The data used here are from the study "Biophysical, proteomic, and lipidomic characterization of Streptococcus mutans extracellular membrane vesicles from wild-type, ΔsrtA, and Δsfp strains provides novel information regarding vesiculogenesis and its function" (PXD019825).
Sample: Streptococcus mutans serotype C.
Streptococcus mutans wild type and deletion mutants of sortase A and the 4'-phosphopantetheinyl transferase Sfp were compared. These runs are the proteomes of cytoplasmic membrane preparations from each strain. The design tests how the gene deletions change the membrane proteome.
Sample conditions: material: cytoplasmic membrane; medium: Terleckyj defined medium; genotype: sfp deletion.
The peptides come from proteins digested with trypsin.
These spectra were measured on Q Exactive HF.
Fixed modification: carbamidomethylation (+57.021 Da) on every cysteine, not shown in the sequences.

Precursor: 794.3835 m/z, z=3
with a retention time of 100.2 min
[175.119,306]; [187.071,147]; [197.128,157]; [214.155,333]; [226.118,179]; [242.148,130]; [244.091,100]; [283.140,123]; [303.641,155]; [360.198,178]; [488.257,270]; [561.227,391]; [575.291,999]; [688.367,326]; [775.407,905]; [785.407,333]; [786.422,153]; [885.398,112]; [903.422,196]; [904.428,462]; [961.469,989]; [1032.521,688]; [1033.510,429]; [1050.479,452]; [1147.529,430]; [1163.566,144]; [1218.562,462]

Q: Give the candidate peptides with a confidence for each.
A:
1. QLPQGYDTFLADAGESLSQGQR, 0.99

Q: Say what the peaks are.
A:
175.119 → y1
360.198 → y3
488.257 → y4
575.291 → y5
688.367 → y6
775.407 → y7
961.469 → y9
1032.521 → y10
1147.529 → y11
1218.562 → y12
242.148 → b2
903.422 → b8
1050.479 → b9
1163.566 → b10
885.398 → b8-H2O
214.155 → a2
187.071 → internal-AD
226.118 → internal-PQ
244.091 → internal-DAG
283.140 → internal-PQG
561.227 → internal-PQGYD

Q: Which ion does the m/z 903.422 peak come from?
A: m/z 903.422, ion b8, the first 8 residues (QLPQGYDT), charge 1+.

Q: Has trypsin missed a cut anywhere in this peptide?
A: None.